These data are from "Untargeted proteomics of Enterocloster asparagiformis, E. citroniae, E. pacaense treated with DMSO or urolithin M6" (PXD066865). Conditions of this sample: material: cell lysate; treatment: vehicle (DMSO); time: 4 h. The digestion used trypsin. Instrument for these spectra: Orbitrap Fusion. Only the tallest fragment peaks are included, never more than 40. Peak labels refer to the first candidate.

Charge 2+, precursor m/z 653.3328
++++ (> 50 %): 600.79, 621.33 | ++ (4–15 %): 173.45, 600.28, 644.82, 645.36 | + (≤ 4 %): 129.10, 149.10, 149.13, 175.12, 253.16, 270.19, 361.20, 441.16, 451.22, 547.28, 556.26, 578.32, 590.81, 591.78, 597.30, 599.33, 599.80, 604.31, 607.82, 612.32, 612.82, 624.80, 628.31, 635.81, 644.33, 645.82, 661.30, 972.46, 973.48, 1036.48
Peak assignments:
precursor-CH4SO(2+)	621.33
y6	645.36
b5	661.30
y1	175.12
b5-CH4SO	597.30
precursor-H2O(2+)	644.33
b2-NH3	253.16
y9-CH4SO	972.46
y9	1036.48
b2	270.19
Peptide call: LRM(+15.99)EDALNATR [high]
Modifications: oxidation on M3; Chemical formula: C52H92N18O19S; Bonds covered: 3 of 10; Order not fixed by the main ion series: L1-R2, M3-D5, A6-T10